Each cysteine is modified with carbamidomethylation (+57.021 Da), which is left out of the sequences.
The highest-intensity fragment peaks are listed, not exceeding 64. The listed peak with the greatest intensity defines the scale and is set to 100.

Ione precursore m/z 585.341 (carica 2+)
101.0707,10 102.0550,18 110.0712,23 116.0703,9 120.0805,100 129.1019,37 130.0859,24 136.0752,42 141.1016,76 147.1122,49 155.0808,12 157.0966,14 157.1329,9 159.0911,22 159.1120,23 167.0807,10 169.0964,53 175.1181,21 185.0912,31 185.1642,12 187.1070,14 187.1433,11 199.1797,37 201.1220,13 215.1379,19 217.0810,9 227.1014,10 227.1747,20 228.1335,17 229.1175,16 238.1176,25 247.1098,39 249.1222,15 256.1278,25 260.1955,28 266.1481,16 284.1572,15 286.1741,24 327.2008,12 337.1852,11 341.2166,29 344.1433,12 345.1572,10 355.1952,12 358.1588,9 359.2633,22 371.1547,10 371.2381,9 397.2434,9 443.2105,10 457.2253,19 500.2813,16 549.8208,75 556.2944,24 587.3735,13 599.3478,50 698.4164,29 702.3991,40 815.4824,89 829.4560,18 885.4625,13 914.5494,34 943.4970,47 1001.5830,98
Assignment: LLNMVVEVPR
Match confidence: 99%
Modified residues: none
Monoisotopic mass: 1168.6638 Da
Bonds covered: 7 of 9
From protein: Inorganic pyrophosphatase (LOC116288228, A0A6P8HE66)
Location: 81-90
Residues whose order the peaks leave open: V8-P9
Identified fragments: 175.1181 y1, 371.2381 y3, 500.2813 y4, 599.3478 y5, 698.4164 y6, 829.4560 y7, 943.4970 y8, 227.1747 b2, 341.2166 b3, 199.1797 a2, 102.0550 E immonium

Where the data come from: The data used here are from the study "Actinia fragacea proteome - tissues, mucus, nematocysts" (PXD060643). Source species: Actinia fragacea. Experimental condition: extract: SDT buffer protein extract, trypsin digest. Proteins were cut into peptides with trypsin. The measurements used Q Exactive HF as the mass spectrometer and HCD for fragmentation.